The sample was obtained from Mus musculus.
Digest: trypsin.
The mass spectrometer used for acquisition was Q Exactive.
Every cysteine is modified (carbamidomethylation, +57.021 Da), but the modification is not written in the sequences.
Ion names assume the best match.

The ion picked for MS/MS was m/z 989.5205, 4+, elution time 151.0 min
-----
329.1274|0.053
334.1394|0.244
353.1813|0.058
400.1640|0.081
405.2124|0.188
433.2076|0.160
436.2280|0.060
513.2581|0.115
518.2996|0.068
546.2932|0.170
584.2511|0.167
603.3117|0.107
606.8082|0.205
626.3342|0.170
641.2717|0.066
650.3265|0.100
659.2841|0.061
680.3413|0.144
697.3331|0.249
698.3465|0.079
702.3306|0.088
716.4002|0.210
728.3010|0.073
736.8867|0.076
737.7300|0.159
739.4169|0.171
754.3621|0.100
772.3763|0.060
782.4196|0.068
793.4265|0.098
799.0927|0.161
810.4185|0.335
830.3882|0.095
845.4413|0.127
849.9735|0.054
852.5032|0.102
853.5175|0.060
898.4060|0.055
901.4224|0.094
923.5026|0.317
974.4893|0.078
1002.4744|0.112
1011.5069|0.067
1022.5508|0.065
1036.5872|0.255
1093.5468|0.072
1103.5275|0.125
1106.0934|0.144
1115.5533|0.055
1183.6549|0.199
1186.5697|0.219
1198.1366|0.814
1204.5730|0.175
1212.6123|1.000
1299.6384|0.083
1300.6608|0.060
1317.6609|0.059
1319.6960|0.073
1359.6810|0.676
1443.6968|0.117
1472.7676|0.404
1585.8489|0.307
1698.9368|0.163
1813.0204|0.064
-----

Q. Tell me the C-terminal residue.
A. Arginine, i.e. R.

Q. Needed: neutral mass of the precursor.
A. In daltons, 3954.053, from (m/z − 1.00728) × 4.

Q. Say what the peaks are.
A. {"436.2280": "y3", "702.3306": "y5", "830.3882": "y6", "901.4224": "y7", "1002.4744": "y8", "1115.5533": "y9", "1212.6123": "y10", "606.8082": "y10²⁺", "1359.6810": "y11", "680.3413": "y11²⁺", "1472.7676": "y12", "736.8867": "y12²⁺", "1585.8489": "y13", "793.4265": "y13²⁺", "1698.9368": "y14", "849.9735": "y14²⁺", "1106.0934": "y19²⁺", "737.7300": "y19³⁺", "1198.1366": "y21²⁺", "799.0927": "y21³⁺", "1319.6960": "y24²⁺", "334.1394": "b3", "433.2076": "b4", "546.2932": "b5", "603.3117": "b6", "716.4002": "b7", "845.4413": "b8", "974.4893": "b9", "1103.5275": "b10", "1204.5730": "b11", "1317.6609": "b12", "1186.5697": "b11-H2O", "1299.6384": "b12-H2O", "1443.6968": "b14-H2O", "405.2124": "a4", "518.2996": "a5", "329.1274": "int PAC", "353.1813": "int PSPA", "400.1640": "int PACA", "584.2511": "int PSPACA", "626.3342": "int PACALL"}

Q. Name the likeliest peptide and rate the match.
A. {"FADVLGLEEETLGSVPSPACALLLLFPLTAQHENFR": "probable, 90%"}